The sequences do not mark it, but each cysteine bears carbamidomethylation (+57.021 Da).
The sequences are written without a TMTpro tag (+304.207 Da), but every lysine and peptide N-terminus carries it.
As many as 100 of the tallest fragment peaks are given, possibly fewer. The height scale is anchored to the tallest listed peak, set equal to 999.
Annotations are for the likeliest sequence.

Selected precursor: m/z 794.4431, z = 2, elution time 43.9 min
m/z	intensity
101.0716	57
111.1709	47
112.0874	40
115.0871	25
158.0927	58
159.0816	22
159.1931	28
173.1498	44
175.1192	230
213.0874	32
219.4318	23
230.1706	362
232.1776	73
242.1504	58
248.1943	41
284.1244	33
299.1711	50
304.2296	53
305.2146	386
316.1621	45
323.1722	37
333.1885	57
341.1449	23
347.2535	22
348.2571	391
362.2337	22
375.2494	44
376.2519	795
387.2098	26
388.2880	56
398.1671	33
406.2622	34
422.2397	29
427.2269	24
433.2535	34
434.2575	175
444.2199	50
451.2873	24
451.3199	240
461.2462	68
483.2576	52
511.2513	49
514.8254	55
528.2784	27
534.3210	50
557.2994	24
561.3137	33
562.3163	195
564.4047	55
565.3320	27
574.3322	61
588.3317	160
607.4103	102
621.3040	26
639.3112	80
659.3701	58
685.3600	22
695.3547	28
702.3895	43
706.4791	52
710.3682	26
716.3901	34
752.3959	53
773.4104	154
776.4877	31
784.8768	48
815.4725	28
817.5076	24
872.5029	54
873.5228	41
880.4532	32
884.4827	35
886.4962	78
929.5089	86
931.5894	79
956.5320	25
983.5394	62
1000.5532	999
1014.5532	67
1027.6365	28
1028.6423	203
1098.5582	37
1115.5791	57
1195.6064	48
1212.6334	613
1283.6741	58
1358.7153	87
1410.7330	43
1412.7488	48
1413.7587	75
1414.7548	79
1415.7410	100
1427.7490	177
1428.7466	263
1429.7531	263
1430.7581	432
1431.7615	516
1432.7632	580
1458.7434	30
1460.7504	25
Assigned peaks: y_1 (175.1192), y_3 (333.1885), y_4 (461.2462), y_5 (574.3322), y_6 (702.3895), y_7 (815.4725), y_8 (872.5029), y_9 (929.5089), y_10 (1000.5532), y_11 (1115.5791), y_12 (1212.6334), b_1 (376.2519), b_3 (588.3317), b_4 (659.3701), b_5 (716.3901), b_6 (773.4104), b_7 (886.4962), b_8 (1014.5532), b_12 (1413.7587), y_1-NH3 (158.0927), y_3-NH3 (316.1621), y_4-NH3 (444.2199), y_5-NH3 (557.2994), y_6-NH3 (685.3600), y_11-NH3 (1098.5582), y_12-NH3 (1195.6064), a_1 (348.2571), internal PD (213.0874), internal LQ (242.1504), internal PDA (284.1244), internal GLQ (299.1711), internal PDAG (341.1449), internal PDAGG (398.1671), internal QLQG (427.2269), internal PDAGGL (511.2513), imm. Q (101.0716), imm. R-NH3 (112.0874), intact tag (305.2146), b_12 iso1 (1414.7548)
Best candidate: APDAGGLQLQGTR
Match confidence: 99%
Molecular formula: C61[13C]7H115N19[15N]2O22; Error: +1.0 ppm; Share of listed intensity explained: 49%; Bonds covered: 11 of 12; Precursor neutral mass: 1586.872 Da

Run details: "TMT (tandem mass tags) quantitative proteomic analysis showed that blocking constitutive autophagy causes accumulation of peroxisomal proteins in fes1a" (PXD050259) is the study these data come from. Taxonomy: Arabidopsis thaliana. The enzyme used for digestion was trypsin. The measurements used Q Exactive HF as the mass spectrometer and HCD for fragmentation.